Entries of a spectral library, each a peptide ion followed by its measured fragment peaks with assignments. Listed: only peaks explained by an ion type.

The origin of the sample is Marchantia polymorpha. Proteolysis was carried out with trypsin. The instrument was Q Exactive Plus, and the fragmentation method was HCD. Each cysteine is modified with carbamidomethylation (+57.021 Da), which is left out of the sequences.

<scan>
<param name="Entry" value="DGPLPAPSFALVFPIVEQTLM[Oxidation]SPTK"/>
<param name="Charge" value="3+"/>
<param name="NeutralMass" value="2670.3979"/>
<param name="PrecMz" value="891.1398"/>
<mz>1506.763 1359.717 1342.671 1341.711 1312.680 1295.707 1262.639 1165.606 1149.568 1096.560 1085.574 1066.539 1050.503 953.461 921.465 793.403 753.895 692.358 680.358 579.282 571.284 516.278 432.242 383.191 355.195 345.208 344.196 270.106 211.143 183.149 147.112 129.102 120.080</mz>
<intensity>19 57 15 27 37 20 15 39 48 17 16 27 50 21 24 23 32 16 46 18 15 18 28 15 33 16 34 70 28 43 15 20 100</intensity>
<annotation>"y13+" "y12+" "y12-NH3+" "y12-H2O+" "b13+" "y12-CH4SO+" "y11+" "b12+" "y10+" "y20++" "y10-CH4SO+" "b11+" "y9+" "b10+" "y8+" "y7+" "y13++" "y6+" "y12++" "y5+" "internal PAPSFA" "internal PSFAL" "y4+" "b4+" "a4+" "y3+" "internal VFP" "b3+" "internal PL" "internal PL-CO" "y1+" "y1-H2O+" "imm(F)"</annotation>
</scan>
Probability: 0.99

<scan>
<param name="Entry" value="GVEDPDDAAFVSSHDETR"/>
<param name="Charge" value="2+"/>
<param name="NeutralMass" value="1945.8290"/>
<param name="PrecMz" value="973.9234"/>
<mz>1661.688 1546.675 1449.611 1334.591 1219.563 1148.528 1116.477 1077.494 1017.417 965.412 964.912 930.424 895.874 886.867 870.346 831.356 799.307 781.301 773.840 765.337 764.835 744.326 728.275 667.805 657.295 617.259 613.249 610.288 520.233 470.189 443.141 405.210 401.164 399.151 328.113 286.139 276.166 245.076 227.065 213.086 175.119 157.097 129.102 102.055</mz>
<intensity>3 31 7 12 23 37 5 49 7 13 8 43 14 5 11 99 9 5 100 10 4 23 7 5 11 6 3 4 11 9 5 13 14 12 21 7 22 13 5 4 8 29 32 5</intensity>
<annotation>"y15+" "y14+" "y13+" "y12+" "y11+" "y10+" "b11+" "y9+" "b10+" "p-NH3++" "p-H2O++" "y8+" "y16++" "b17++" "b9+" "y7+" "b8+" "b8-H2O+" "y14++" "y14-NH3++" "y14-H2O++" "y6+" "b7+" "y12++" "y5+" "internal PDDAAF" "b6+" "y11++" "y4+" "internal PDDAA" "internal DPDD" "y3+" "b4+" "internal PDDA" "internal DPD" "b3+" "y2+" "internal ED" "internal ED-H2O" "internal DP" "y1+" "b2+" "a2+" "imm(E)"</annotation>
</scan>
Probability: 0.99